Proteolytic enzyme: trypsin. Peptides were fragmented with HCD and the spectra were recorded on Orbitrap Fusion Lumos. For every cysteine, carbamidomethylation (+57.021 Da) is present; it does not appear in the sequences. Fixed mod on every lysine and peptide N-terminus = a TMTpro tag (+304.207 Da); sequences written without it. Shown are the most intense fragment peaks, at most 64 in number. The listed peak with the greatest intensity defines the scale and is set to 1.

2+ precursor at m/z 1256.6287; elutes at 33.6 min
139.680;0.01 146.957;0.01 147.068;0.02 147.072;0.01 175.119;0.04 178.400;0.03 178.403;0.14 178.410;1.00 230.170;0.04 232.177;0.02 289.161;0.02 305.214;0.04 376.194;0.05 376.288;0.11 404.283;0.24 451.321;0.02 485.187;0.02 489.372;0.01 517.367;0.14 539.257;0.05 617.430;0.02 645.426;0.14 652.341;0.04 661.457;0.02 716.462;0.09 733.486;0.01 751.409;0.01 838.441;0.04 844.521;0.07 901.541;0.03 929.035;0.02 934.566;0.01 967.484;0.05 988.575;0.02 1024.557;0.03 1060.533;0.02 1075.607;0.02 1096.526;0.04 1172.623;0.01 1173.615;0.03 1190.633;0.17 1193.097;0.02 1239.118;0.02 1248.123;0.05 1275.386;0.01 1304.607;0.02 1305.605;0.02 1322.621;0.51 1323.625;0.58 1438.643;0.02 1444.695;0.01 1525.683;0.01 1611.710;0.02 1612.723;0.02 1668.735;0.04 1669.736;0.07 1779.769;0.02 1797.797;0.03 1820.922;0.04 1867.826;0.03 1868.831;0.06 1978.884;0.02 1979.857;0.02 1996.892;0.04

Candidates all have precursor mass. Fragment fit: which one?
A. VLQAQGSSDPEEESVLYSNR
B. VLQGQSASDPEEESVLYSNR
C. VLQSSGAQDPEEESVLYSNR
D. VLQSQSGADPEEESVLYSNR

A. The b and y ion matches total 22 for A, 17 for B, 16 for C and 16 for D.

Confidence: almost certain, 99%
Fragment matches:
175.119,y1 +R
289.161,y2 +N
376.194,y3 +S
539.257,y4 +Y
652.341,y5 +L
751.409,y6 +V
838.441,y7 +S
967.484,y8 +E
1096.526,y9 +E
1322.621,y11 +PE
1611.710,y14 +SSD
1668.735,y15 +G
1867.826,y17 +AQ
404.283,b1 +V
517.367,b2 +L
645.426,b3 +Q
716.462,b4 +A
844.521,b5 +Q
901.541,b6 +G
988.575,b7 +S
1075.607,b8 +S
1190.633,b9 +D
1304.607,y11-H2O
1305.605,y11-NH3
1779.769,y16-NH3
1172.623,b9-H2O
1173.615,b9-NH3
376.288,a1
489.372,a2
617.430,a3
1248.123,p-NH3++
485.187,internal-PEEE
305.214,tag ion
1323.625,y11 M+1
1612.723,y14 M+1
1669.736,y15 M+1
1868.831,y17 M+1